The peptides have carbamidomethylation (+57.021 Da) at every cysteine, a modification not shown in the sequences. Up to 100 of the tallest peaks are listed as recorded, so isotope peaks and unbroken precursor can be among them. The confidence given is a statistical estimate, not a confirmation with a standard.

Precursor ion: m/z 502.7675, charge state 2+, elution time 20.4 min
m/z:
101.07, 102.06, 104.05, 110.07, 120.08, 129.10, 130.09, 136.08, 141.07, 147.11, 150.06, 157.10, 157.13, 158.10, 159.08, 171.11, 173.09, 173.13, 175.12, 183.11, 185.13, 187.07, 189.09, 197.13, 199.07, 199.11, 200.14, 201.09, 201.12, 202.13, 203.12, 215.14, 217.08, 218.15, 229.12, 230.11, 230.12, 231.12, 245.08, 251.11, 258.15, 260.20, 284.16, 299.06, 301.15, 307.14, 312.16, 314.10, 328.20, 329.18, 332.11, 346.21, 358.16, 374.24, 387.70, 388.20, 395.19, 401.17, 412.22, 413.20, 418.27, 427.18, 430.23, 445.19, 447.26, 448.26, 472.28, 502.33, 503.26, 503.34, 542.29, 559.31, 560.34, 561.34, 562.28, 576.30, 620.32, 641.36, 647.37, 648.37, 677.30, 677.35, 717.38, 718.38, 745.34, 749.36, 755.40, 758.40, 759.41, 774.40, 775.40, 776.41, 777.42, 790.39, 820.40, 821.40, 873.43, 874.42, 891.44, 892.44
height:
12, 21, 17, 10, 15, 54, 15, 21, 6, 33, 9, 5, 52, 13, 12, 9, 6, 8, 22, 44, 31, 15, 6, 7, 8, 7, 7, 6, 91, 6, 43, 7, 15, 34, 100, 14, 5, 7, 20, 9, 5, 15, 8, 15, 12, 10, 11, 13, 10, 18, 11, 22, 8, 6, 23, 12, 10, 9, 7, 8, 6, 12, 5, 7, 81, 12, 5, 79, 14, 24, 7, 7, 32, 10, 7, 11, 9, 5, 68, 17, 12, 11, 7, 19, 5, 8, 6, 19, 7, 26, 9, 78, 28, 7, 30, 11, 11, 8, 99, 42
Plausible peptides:
  LDESITQAK (very high)
Chemical formula: C42H73N11O17
Calculated mass: 1003.5186 Da
Precursor mass error: +1.8 ppm
Explained intensity: 57%
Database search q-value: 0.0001
Source protein: Uncharacterized protein LOC116289999 (LOC116289999, A0A6P8HJQ9)
Fragment annotation: 147.11 -> y1, 218.15 -> y2, 346.21 -> y3, 447.26 -> y4, 560.34 -> y5, 647.37 -> y6, 776.41 -> y7, 891.44 -> y8, 229.12 -> b2, 358.16 -> b3, 445.19 -> b4, 129.10 -> y1-H2O, 130.09 -> y1-NH3, 200.14 -> y2-H2O, 328.20 -> y3-H2O, 329.18 -> y3-NH3, 430.23 -> y4-NH3, 758.40 -> y7-H2O, 873.43 -> y8-H2O, 427.18 -> b4-H2O, 201.12 -> a2, 189.09 -> internal-ES-CO, 197.13 -> internal-IT-H2O, 199.07 -> internal-ES-H2O, 215.14 -> internal-IT, 217.08 -> internal-ES, 230.11 -> internal-TQ, 245.08 -> internal-DE, 301.15 -> internal-TQA, 314.10 -> internal-DES-H2O, 332.11 -> internal-DES, 101.07 -> imm Q, 102.06 -> imm E, 202.13 -> a2 isotope, 230.12 -> b2 isotope, 448.26 -> y4 isotope, 561.34 -> y5 isotope, 648.37 -> y6 isotope, 759.41 -> y7-H2O isotope, 777.42 -> y7 isotope, 874.42 -> y8-H2O isotope, 892.44 -> y8 isotope

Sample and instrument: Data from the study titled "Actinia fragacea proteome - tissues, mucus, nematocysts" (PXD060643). Species of origin: Actinia fragacea. Sample details: extract: SDT buffer protein extract, trypsin digest. The proteins underwent trypsin digestion. Mass spectrometer: Q Exactive HF. Fragmentation method: HCD.